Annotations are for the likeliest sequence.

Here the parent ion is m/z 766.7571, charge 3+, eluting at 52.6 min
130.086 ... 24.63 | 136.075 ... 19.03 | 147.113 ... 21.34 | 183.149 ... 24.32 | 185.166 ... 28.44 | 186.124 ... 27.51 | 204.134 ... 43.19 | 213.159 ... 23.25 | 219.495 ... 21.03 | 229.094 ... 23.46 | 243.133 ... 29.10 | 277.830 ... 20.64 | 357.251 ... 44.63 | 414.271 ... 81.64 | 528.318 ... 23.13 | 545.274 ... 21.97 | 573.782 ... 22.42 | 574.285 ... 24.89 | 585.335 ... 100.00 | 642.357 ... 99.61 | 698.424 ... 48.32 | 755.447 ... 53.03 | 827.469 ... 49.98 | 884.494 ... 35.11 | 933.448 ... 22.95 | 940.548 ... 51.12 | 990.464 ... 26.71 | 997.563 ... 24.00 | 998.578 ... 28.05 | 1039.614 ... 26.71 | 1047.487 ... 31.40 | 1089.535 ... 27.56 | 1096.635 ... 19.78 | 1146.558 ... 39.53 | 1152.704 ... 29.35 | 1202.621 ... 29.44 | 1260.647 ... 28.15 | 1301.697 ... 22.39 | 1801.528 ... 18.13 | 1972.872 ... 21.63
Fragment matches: y1 +K (147.113) | y3 +PL (357.251) | y5 +GN (528.318) | y6 +G (585.335) | y7 +L (698.424) | y8 +E (827.469) | y9 +I (940.548) | y10 +V (1039.614) | y11 +L (1152.704) | b1 +(cam)-K (186.124) | b8 (933.448) | b9 +N (1047.487) | b10 +V (1146.558) | b10^2+ (573.782) | y1-NH3 (130.086) | VL-CO internal (185.166) | VL internal (213.159) | NN internal (229.094) | IE internal (243.133) | b10^2+ isotope (574.285)
Top candidate: (cam)-KSDFNGLNNVLVIELGGNPLK 40%; or K(cam)SDFNGLNNVLVIELGGNPLK 35%

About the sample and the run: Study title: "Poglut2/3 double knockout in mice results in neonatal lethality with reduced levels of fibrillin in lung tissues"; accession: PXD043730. Biological source: Mus musculus. Protein digestion was performed with trypsin. MS/MS on Q Exactive, fragmentation by HCD.